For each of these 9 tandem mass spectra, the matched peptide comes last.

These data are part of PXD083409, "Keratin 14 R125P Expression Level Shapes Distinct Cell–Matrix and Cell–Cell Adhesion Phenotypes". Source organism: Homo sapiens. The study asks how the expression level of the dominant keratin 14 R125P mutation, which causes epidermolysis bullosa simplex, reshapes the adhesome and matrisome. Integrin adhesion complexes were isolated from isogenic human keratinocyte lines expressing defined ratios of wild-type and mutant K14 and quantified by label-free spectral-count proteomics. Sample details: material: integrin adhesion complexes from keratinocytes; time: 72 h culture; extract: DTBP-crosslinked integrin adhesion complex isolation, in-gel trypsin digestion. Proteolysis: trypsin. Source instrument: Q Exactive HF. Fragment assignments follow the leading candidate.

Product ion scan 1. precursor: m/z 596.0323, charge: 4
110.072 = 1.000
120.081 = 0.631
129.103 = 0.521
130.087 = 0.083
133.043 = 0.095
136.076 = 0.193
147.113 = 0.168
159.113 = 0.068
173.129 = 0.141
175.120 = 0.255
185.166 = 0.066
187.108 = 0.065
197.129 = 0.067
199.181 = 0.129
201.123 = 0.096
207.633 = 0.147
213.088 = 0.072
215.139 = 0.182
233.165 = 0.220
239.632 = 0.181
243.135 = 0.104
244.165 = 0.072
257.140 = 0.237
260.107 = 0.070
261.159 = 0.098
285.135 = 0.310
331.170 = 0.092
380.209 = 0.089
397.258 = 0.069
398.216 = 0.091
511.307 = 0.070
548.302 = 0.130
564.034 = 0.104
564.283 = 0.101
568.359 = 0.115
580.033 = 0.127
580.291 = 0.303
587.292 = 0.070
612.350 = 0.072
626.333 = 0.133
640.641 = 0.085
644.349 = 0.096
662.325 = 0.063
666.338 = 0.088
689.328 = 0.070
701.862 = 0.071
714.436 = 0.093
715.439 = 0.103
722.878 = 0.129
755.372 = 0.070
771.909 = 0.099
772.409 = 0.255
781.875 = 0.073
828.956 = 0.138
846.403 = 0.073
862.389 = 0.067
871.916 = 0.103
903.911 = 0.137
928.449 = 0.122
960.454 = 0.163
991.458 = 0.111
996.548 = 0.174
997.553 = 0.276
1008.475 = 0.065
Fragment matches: 175.120 (y1 +R) | 239.632 (y3++ +M[+15.9949]R) | 285.135 (b2 +HF) | 398.216 (b3 +I) | 511.307 (b4 +L) | 626.333 (b5 +D) | 755.372 (b6 +E) | 207.633 (y3-CH4SO++) | 689.328 (y5-NH3) | 380.209 (b3-H2O) | 257.140 (a2) | 580.033 (precursor-CH4SO++++) | 110.072 (imm. H) | 120.081 (imm. F) | 133.043 (imm. C(cam))
Candidate: HFILDEC[+57.0215]DKM[+15.9949]LEQLDM[+15.9949]RR 90%
Protein: Spliceosome RNA helicase DDX39B (DDX39B, Q13838); Measured neutral mass: 2380.100 Da

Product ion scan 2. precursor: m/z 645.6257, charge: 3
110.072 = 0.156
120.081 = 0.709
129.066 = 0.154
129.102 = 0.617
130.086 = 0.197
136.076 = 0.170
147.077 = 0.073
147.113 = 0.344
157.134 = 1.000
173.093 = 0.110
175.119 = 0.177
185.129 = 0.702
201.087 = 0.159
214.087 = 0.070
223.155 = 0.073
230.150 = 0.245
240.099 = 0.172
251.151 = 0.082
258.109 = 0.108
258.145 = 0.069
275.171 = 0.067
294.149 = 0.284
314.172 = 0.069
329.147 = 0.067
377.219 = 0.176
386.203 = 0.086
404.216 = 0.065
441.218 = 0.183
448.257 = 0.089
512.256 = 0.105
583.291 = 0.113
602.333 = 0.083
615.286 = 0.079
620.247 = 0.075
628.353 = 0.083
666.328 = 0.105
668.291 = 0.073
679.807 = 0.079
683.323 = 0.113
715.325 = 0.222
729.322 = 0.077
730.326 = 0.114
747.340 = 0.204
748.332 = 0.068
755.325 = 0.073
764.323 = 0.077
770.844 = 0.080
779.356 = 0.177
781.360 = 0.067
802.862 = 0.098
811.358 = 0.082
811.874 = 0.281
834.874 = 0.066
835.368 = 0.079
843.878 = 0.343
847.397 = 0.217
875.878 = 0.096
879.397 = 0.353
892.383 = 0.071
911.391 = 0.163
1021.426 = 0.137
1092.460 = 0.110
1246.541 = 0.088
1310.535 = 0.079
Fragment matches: 147.113 (y1 +K) | 294.149 (y2 +M[+15.9949]) | 441.218 (y3 +F) | 512.256 (y4 +A) | 583.291 (y5 +A) | 730.326 (y6 +M[+15.9949]) | 811.358 (y13++) | 875.878 (y14++ +E) | 911.391 (y15++ +A) | 185.129 (b2 +LA) | 314.172 (b3 +E) | 129.102 (y1-H2O) | 130.086 (y1-NH3) | 230.150 (y2-CH4SO) | 377.219 (y3-CH4SO) | 448.257 (y4-CH4SO) | 666.328 (y6-CH4SO) | 781.360 (y7-CH4SO) | 779.356 (y13-CH4SO++) | 843.878 (y14-CH4SO++) | 879.397 (y15-CH4SO++) | 157.134 (a2) | 173.093 (int AE-CO) | 201.087 (int AE) | 240.099 (int EQ-H2O) | 258.109 (int EQ) | 329.147 (int AEQ) | 120.081 (imm. F) | 136.076 (imm. Y)
Candidate: LAEQAERYEDM[+15.9949]AAFM[+15.9949]K 99%
Protein: 14-3-3 protein sigma (SFN, P31947); Measured neutral mass: 1933.855 Da

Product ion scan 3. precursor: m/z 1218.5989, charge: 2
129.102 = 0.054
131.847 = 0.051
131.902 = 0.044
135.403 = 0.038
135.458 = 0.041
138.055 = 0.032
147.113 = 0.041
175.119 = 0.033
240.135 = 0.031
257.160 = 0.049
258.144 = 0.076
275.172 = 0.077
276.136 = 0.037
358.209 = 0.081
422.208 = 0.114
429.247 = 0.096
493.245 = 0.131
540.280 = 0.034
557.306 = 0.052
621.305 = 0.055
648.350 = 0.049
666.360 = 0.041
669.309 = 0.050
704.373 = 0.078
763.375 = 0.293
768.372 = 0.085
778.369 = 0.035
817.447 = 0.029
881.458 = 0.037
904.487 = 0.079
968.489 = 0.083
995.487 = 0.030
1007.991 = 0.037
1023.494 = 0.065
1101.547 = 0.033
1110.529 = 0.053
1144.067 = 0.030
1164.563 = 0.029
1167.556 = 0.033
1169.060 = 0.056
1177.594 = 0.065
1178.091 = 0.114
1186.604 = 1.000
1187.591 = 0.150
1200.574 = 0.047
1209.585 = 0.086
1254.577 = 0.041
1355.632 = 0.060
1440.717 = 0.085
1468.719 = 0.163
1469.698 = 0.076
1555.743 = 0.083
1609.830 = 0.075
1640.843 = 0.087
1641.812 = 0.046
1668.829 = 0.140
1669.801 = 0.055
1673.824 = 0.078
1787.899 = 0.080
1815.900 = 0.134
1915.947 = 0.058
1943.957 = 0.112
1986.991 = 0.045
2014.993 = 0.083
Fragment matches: 147.113 (y1 +K) | 275.172 (y2 +Q) | 422.208 (y3 +M[+15.9949]) | 493.245 (y4 +A) | 621.305 (y5 +Q) | 768.372 (y6 +F) | 881.458 (y7 +L) | 968.489 (y8 +S) | 1673.824 (y15) | 648.350 (b6) | 763.375 (b7 +D) | 1023.494 (b9 +PY) | 1110.529 (b10 +S) | 1167.556 (b11 +G) | 1254.577 (b12 +S) | 1355.632 (b13 +T) | 1468.719 (b14 +I) | 1555.743 (b15 +S) | 778.369 (b15++) | 1668.829 (b16 +L) | 1815.900 (b17 +F) | 1943.957 (b18 +Q) | 2014.993 (b19 +A) | 1007.991 (b19++) | 129.102 (y1-H2O) | 257.160 (y2-H2O) | 258.144 (y2-NH3) | 358.209 (y3-CH4SO) | 429.247 (y4-CH4SO) | 557.306 (y5-CH4SO) | 704.373 (y6-CH4SO) | 904.487 (y8-CH4SO) | 1609.830 (y15-CH4SO) | 669.309 (b13-H2O++) | 1440.717 (a14) | 1640.843 (a16) | 1787.899 (a17) | 1986.991 (a19) | 1186.604 (precursor-CH4SO++) | 1209.585 (precursor-H2O++) | 276.136 (int FQ)
Candidate: AVTGYRDPYSGSTISLFQAM[+15.9949]QK 99%
Protein: Plectin (PLEC, Q15149); Measured neutral mass: 2435.183 Da

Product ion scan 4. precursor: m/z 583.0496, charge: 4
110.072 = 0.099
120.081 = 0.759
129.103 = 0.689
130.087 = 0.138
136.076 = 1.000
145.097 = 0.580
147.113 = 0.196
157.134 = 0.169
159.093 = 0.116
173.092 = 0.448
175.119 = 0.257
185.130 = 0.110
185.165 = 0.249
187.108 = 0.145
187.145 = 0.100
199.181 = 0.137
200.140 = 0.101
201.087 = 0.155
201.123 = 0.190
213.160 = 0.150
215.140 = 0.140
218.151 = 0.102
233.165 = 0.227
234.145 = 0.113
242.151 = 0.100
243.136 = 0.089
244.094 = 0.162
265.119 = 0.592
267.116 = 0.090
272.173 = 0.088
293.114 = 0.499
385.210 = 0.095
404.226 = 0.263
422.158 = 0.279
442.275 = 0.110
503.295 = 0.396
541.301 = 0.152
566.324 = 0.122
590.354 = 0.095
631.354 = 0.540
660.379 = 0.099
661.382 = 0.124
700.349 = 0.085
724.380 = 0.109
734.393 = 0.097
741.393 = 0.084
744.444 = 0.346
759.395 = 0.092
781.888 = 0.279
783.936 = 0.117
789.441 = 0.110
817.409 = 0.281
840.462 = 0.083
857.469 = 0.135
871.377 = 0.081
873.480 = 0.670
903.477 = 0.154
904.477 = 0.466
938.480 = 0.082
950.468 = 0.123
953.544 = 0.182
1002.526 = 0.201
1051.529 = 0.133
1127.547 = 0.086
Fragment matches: 147.113 (y1 +K) | 234.145 (y2 +S) | 1127.547 (y10) | 734.393 (y13++ +VLK) | 783.936 (y14++ +V) | 857.469 (y15++ +F) | 173.092 (b2 +TA) | 129.103 (y1-H2O) | 130.087 (y1-NH3) | 145.097 (a2) | 120.081 (imm. F) | 136.076 (imm. Y)
Candidate: TAAENEFVVLKKDVDAAYMSK 90%
Protein: Keratin, type II cytoskeletal 7 (KRT7, P08729); Measured neutral mass: 2328.169 Da

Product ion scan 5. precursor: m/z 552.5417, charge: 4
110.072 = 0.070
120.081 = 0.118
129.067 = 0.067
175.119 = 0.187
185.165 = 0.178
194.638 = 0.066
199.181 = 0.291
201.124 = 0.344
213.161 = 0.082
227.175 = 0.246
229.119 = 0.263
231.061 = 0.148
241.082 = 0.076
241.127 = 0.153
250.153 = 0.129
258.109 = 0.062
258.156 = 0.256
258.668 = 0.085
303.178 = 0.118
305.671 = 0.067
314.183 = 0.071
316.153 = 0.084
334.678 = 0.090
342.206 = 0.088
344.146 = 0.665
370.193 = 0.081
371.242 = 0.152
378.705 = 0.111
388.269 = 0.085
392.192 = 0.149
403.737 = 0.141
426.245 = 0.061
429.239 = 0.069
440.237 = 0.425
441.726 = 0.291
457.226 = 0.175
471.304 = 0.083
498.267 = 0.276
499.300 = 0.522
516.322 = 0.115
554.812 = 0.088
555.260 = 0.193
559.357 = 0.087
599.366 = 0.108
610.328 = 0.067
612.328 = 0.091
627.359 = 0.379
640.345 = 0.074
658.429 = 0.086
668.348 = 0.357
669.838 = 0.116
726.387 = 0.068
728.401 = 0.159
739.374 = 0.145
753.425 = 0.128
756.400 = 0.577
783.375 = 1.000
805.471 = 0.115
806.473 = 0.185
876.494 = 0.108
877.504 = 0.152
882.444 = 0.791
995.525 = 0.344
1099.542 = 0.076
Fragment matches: 175.119 (y1 +R) | 303.178 (y2 +Q) | 440.237 (y3 +H) | 555.260 (y4 +D) | 668.348 (y5 +L) | 334.678 (y5++) | 783.375 (y6 +D) | 392.192 (y6++) | 882.444 (y7 +V) | 441.726 (y7++) | 995.525 (y8 +L) | 498.267 (y8++) | 554.812 (y9++ +L) | 612.328 (y10++ +D) | 669.838 (y11++ +D) | 258.156 (b2 +TR) | 371.242 (b3 +L) | 499.300 (b4 +Q) | 250.153 (b4++) | 627.359 (b5 +Q) | 314.183 (b5++) | 756.400 (b6 +E) | 378.705 (b6++) | 1099.542 (b9 +LDD) | 241.127 (b2-NH3) | 610.328 (b5-NH3) | 305.671 (b5-NH3++) | 739.374 (b6-NH3) | 370.193 (b6-NH3++) | 426.245 (b7-H2O++) | 471.304 (a4) | 599.366 (a5) | 728.401 (a6) | 185.165 (int LV-CO) | 199.181 (int LL-CO) | 201.124 (int LD-CO) | 213.161 (int LV) | 227.175 (int LL) | 229.119 (int LD) | 231.061 (int DD) | 258.109 (int QE) | 342.206 (int DLL) | 344.146 (int LDD) | 110.072 (imm. H)
Candidate: TRLQQELDDLLVDLDHQR 99%
Protein: Myosin-9 (MYH9, P35579); Measured neutral mass: 2206.138 Da

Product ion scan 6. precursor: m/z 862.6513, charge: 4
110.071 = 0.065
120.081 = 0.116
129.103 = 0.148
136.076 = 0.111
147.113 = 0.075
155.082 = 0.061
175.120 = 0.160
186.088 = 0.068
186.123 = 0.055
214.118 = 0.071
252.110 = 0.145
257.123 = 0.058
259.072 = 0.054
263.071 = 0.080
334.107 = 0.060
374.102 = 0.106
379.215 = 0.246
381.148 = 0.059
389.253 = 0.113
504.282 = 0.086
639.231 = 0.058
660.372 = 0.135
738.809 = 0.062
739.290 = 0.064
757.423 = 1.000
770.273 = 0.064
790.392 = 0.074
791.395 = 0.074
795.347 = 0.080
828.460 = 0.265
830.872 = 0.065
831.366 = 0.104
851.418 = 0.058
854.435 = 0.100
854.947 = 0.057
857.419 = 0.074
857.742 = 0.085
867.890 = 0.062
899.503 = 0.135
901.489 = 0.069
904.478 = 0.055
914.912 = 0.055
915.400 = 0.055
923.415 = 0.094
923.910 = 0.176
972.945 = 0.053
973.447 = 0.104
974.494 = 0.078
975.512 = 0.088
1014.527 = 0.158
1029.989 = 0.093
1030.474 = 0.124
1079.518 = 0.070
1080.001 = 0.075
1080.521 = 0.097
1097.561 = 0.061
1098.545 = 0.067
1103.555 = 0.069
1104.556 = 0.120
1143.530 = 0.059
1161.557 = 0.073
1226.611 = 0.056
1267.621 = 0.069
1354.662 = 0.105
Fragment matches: 175.120 (y1 +R) | 389.253 (y3 +LT) | 504.282 (y4 +D) | 660.372 (y6 +GV) | 757.423 (y7 +P) | 379.215 (y7++) | 828.460 (y8 +A) | 899.503 (y9 +A) | 1014.527 (y10 +D) | 1161.557 (y11 +M[+15.9949]) | 252.110 (b2 +NH) | 381.148 (b3 +E) | 639.231 (b5 +EE) | 770.273 (b6 +M) | 738.809 (b12++) | 795.347 (b13++ +L) | 830.872 (b14++ +A) | 923.415 (b16++ +GQ) | 972.945 (b17++ +V) | 1079.518 (b19++ +NV) | 186.123 (y3-H2O++) | 1097.561 (y11-CH4SO) | 1226.611 (y12-CH4SO) | 857.419 (y16-NH3++) | 155.082 (int PG) | 186.088 (int GQ) | 214.118 (int VN) | 257.123 (int AGQ) | 263.071 (int M[+15.9949]D) | 334.107 (int M[+15.9949]DA) | 110.071 (imm. H) | 120.081 (imm. F) | 923.910 (b16++ M+1) | 973.447 (b17++ M+1)
Candidate: NHEEEMKEFSSQLAGQVNVEM[+15.9949]DAAPGVDLTR 99%
Protein: Keratin, type I cytoskeletal 15 (KRT15, P19012); Measured neutral mass: 3446.576 Da

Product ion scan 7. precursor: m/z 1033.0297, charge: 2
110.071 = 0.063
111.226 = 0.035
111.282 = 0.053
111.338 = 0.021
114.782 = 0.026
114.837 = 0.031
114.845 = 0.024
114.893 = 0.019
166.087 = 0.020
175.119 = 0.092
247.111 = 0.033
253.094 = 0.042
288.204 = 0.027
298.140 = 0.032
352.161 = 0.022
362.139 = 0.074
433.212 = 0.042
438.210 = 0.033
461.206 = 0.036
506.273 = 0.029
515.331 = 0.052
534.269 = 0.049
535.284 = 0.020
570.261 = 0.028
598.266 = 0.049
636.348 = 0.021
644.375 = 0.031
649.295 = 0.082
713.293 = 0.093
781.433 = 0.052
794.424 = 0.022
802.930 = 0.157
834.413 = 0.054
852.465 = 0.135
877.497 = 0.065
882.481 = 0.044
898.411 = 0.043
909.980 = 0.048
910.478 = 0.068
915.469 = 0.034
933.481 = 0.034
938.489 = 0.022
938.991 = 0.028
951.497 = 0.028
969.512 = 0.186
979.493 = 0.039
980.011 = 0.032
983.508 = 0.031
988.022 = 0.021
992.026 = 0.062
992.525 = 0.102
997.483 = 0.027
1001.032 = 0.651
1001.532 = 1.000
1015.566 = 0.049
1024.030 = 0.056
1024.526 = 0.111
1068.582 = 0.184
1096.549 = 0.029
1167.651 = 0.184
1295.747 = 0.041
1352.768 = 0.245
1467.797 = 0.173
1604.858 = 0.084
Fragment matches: 175.119 (y1 +R) | 288.204 (y2 +L) | 515.331 (y4 +QV) | 644.375 (y5 +E) | 781.433 (y6 +H) | 882.481 (y7 +T) | 969.512 (y8 +S) | 1068.582 (y9 +V) | 1167.651 (y10 +V) | 1295.747 (y11 +K) | 1352.768 (y12 +G) | 1467.797 (y13 +D) | 1604.858 (y14 +H) | 802.930 (y14++) | 852.465 (y15++ +V) | 909.980 (y16++ +D) | 247.111 (b2 +VM[+15.9949]) | 362.139 (b3 +D) | 461.206 (b4 +V) | 598.266 (b5 +H) | 713.293 (b6 +D) | 898.411 (b8 +GK) | 997.483 (b9 +V) | 1096.549 (b10 +V) | 951.497 (y8-H2O) | 794.424 (y14-NH3++) | 298.140 (b3-CH4SO) | 534.269 (b5-CH4SO) | 649.295 (b6-CH4SO) | 834.413 (b8-CH4SO) | 933.481 (b9-CH4SO) | 433.212 (a4) | 1001.032 (precursor-CH4SO++) | 1024.030 (precursor-H2O++) | 1024.526 (precursor-NH3++) | 253.094 (int HD) | 352.161 (int DVH) | 438.210 (int HDGK) | 110.071 (imm. H) | 910.478 (y16++ M+1) | 1001.532 (precursor-CH4SO++ M+1)
Candidate: VM[+15.9949]DVHDGKVVSTHEQVLR 99%
Protein: Keratin, type I cytoskeletal 14 (KRT14, P02533); Measured neutral mass: 2064.045 Da

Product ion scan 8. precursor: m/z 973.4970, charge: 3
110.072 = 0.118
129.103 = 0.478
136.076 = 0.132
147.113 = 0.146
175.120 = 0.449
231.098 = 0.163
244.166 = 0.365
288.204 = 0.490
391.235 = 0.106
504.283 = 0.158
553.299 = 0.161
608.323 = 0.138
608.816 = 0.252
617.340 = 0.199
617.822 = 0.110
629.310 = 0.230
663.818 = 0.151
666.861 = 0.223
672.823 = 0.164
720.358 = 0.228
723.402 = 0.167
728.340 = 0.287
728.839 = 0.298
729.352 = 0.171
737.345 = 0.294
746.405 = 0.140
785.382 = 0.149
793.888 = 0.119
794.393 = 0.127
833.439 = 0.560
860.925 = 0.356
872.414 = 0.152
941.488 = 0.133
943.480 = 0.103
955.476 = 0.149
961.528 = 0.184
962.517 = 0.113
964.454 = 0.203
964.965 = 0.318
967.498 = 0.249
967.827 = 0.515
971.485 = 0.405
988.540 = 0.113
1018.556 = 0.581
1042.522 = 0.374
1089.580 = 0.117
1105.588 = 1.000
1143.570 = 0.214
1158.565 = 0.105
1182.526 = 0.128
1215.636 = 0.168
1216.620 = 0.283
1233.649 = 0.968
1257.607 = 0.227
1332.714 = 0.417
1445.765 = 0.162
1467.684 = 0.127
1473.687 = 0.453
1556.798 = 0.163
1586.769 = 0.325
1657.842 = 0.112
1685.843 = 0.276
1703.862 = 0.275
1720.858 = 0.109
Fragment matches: 175.120 (y1 +R) | 288.204 (y2 +L) | 504.283 (y4 +SE) | 746.405 (y6 +EI) | 833.439 (y7 +S) | 961.528 (y8 +K) | 1018.556 (y9 +G) | 1105.588 (y10 +S) | 553.299 (y10++) | 1233.649 (y11 +Q) | 1332.714 (y12 +V) | 666.861 (y12++) | 723.402 (y13++ +L) | 231.098 (b2 +TE) | 872.414 (b7) | 971.485 (b8 +V) | 1042.522 (b9 +A) | 1143.570 (b10 +T) | 1257.607 (b11 +N) | 629.310 (b11++) | 672.823 (b12++ +S) | 1473.687 (b13 +E) | 737.345 (b13++) | 1586.769 (b14 +L) | 793.888 (b14++) | 1685.843 (b15 +V) | 1215.636 (y11-H2O) | 1216.620 (y11-NH3) | 608.323 (y11-H2O++) | 608.816 (y11-NH3++) | 663.818 (b12-H2O++) | 728.340 (b13-H2O++) | 728.839 (b13-NH3++) | 785.382 (b14-NH3++) | 943.480 (a8) | 1657.842 (a15) | 967.498 (precursor-H2O+++) | 967.827 (precursor-NH3+++) | 794.393 (b14++ M+1)
Candidate: TEELNREVATNSELVQSGKSEISELR 99%
Measured neutral mass: 2917.469 Da

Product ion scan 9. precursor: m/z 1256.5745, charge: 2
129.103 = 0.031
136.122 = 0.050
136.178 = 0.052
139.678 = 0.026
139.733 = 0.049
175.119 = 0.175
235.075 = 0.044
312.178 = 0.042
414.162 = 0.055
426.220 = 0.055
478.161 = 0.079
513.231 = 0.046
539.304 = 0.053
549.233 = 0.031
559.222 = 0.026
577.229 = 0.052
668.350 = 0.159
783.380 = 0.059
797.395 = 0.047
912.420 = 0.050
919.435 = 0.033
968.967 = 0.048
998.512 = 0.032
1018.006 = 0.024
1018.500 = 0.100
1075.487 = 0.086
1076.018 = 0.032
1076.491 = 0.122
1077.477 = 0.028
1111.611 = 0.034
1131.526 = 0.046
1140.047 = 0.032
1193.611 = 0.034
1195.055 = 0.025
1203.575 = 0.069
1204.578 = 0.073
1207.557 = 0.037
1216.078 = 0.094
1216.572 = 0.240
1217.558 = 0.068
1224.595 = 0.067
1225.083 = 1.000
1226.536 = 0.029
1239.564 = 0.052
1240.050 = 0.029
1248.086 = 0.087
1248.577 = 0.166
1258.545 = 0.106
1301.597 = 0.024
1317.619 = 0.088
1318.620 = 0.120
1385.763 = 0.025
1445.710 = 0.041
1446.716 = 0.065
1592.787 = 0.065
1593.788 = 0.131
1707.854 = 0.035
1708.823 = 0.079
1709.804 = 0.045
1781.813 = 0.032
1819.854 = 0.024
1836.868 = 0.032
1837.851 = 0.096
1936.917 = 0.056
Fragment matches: 175.119 (y1 +R) | 312.178 (y2 +H) | 426.220 (y3 +N) | 539.304 (y4 +I) | 668.350 (y5 +E) | 783.380 (y6 +D) | 912.420 (y7 +E) | 1075.487 (y8 +Y) | 1203.575 (y9 +K) | 1317.619 (y10 +N) | 1445.710 (y11 +K) | 1592.787 (y12 +F) | 1836.868 (y14 +ED) | 1018.006 (y16++ +VV) | 235.075 (b2 +SM[+15.9949]) | 478.161 (b4 +QD) | 577.229 (b5 +V) | 414.162 (b4-CH4SO) | 513.231 (b5-CH4SO) | 559.222 (b5-H2O) | 1131.526 (b10-CH4SO) | 549.233 (a5) | 1204.578 (y9 M+1) | 1318.620 (y10 M+1) | 1446.716 (y11 M+1)
Candidate: SM[+15.9949]QDVVEDFKNKYEDEINHR 99%
Protein: Keratin, type II cytoskeletal 7 (KRT7, P08729); Measured neutral mass: 2511.134 Da